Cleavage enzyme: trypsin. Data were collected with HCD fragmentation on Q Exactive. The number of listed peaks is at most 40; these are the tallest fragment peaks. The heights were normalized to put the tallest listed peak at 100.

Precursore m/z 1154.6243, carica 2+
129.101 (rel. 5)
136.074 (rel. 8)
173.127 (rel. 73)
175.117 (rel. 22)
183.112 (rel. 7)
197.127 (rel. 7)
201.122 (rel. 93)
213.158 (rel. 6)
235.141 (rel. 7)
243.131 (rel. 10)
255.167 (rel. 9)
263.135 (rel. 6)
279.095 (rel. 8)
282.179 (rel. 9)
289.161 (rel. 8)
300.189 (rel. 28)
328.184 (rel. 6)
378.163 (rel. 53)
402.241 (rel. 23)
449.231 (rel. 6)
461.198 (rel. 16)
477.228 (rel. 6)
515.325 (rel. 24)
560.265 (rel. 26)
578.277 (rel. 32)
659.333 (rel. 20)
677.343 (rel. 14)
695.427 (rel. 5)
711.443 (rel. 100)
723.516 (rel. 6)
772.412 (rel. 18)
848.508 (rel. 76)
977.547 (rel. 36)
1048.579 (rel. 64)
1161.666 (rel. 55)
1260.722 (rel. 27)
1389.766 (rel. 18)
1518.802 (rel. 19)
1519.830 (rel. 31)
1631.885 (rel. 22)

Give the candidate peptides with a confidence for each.
TVVYDVLEEVIAEHPVLLNR - near certain, 99%

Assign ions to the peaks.
y1 (175.117); y2 (289.161); y3 (402.241); y4 (515.325); y6 (711.443); y7 (848.508); y8 (977.547); y9 (1048.579); y10 (1161.666); y11 (1260.722); y12 (1389.766); y13 (1518.802); y14 (1631.885); b2 (201.122); b3 (300.189); b5 (578.277); b6 (677.343); b2-H2O (183.112); b3-H2O (282.179); b5-H2O (560.265); b6-H2O (659.333); b7-H2O (772.412); a2 (173.127); int PV (197.127); int VL (213.158); int VY-CO (235.141); int LE (243.131); int VY (263.135); int YD (279.095); int DVL (328.184); int VYD (378.163); int VVYD (477.228); imm Y (136.074)

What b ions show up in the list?
b2, b3, b5 and b6.

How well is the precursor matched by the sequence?
Calculated m/z: 1154.6310; error: -5.8 ppm.